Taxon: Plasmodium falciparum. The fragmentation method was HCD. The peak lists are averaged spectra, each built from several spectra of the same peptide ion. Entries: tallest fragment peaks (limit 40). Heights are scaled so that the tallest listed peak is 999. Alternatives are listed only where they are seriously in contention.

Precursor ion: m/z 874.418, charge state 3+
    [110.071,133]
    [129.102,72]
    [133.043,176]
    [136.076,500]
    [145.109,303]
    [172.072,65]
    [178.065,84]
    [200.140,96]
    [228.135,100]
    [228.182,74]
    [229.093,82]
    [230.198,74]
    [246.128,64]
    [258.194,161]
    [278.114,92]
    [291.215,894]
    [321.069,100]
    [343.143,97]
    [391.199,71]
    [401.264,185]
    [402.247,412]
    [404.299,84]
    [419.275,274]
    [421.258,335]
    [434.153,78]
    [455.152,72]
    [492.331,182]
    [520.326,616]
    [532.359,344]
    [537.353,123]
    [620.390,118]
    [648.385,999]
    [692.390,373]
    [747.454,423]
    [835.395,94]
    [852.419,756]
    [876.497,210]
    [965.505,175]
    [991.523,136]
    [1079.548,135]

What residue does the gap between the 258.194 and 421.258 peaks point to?
The gap equals 163.064 and corresponds to tyrosine (Y), which has a residue mass of 163.063.

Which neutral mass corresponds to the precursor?
Mass (neutral) 2620.232 Da, computed as (m/z − 1.00728) × 3.

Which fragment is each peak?
ion	m/z
y1 +K[iTRAQ4plex]	291.215
y2 +Q	419.275
y3 +L	532.359
y4 +C[Carbamidomethyl]	692.390
y5 +C[Carbamidomethyl]	852.419
y6 +I	965.505
y7 +N	1079.548
b1 +[iTRAQ4plex]-I	258.194
b2 +Y	421.258
b3 +V	520.326
b4 +Q	648.385
b5 +V	747.454
b6 +E	876.497
b7 +D	991.523
y2-H2O	401.264
y2-NH3	402.247
y5-NH3	835.395
a1	230.198
a3	492.331
a4	620.390
int. GN	172.072
int. VQ-CO	200.140
int. VQ	228.135
int. GNG	229.093
int. YN	278.114
int. C[Carbamidomethyl]C[Carbamidomethyl]	321.069
int. YVQ	391.199
int. IC[Carbamidomethyl]C[Carbamidomethyl]	434.153
Imm-C(cam)	133.043
Imm-Y	136.076
tag ion	145.109

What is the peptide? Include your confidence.
[iTRAQ4plex]-IYVQVEDGNGC[Carbamidomethyl]YNIC[Carbamidomethyl]C[Carbamidomethyl]LQK[iTRAQ4plex] (confident)

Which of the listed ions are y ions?
y1, y2, y3, y4, y5, y6 and y7.

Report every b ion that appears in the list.
b1, b2, b3, b4, b5, b6 and b7.

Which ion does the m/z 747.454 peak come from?
Ion b5 is the peak at m/z 747.454: the first 5 residues (IYVQV), charge 1+.